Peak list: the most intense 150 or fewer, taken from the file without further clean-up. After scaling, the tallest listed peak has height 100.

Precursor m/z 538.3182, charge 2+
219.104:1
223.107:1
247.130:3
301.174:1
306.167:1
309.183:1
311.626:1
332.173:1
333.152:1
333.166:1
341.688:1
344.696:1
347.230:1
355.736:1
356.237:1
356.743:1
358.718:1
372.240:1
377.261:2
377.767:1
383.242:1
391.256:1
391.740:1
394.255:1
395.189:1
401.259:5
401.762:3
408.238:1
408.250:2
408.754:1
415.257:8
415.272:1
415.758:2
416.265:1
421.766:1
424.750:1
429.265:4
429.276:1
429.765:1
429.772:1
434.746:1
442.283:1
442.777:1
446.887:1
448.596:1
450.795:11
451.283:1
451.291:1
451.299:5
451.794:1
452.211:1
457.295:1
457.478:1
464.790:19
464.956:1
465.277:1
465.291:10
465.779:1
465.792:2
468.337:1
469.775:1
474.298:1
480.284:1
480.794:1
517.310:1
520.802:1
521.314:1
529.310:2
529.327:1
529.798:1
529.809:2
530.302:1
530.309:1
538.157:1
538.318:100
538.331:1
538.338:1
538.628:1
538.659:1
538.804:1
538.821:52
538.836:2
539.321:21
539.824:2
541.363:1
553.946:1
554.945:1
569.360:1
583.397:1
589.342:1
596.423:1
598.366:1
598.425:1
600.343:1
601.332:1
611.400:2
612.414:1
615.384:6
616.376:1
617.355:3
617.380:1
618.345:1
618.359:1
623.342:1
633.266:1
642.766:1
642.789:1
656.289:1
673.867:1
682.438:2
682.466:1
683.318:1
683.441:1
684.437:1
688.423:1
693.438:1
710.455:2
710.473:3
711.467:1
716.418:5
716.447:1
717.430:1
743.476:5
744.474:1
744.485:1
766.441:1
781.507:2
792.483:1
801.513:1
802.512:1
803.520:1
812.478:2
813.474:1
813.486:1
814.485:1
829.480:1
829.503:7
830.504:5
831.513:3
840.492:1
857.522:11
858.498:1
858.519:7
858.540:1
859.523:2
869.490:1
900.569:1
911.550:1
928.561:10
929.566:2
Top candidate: FANKRVLVE
How sure: 0.99
Other possibilities: none found
Chemical formula: C49H82N14O13
Precursor error: +3.0 ppm
Explained intensity: 56%
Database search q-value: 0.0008
From protein: Enoyl-CoA delta isomerase 1, mitochondrial (Eci1, P42125)
Residues: 29-37
Protein's organism: Mus musculus
Fragment matches:
- precursor^2, 538.318
- b8^2, 464.790
- y7, 857.522
- b8, 928.561
- b8^2 iso1, 465.291
- b7^2, 415.257
- y7 iso1, 858.519
- b7, 829.503
- y5, 615.384
- y6, 743.476
- b7 iso1, 830.504
- b6, 716.418
- y7^2, 429.265
- b5, 617.355
- b7 iso2, 831.513
- y2, 247.130
- b7-17, 812.478
- b8^2 iso2, 465.792
- y7 iso2, 859.523
- b8 iso1, 929.566
- precursor-18^2, 529.310
- precursor-18^2 iso1, 529.809
- b7^2 iso1, 415.758
- a7, 801.513
- y6 iso1, 744.485
- precursor-17^2, 529.798
- a6, 688.423
- b5^2, 309.183
- y7-17, 840.492
- y7^2 iso1, 429.765
- a7 iso1, 802.512
- b7-17 iso1, 813.486
- b8-17, 911.550
- b5 iso1, 618.359
- b6^2, 358.718
- precursor-18^2 iso2, 530.309
- a7 iso2, 803.520
- precursor-17^2 iso1, 530.302
- b7-17 iso2, 814.485
- y5-17, 598.366
- y6 iso1, 744.474
- y6^2, 372.240
- b3, 333.152

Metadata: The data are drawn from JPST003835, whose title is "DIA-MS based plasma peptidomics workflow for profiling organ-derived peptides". Species: Mus musculus. The workflow contained no protease digestion step. Acquisition was done on timsTOF HT.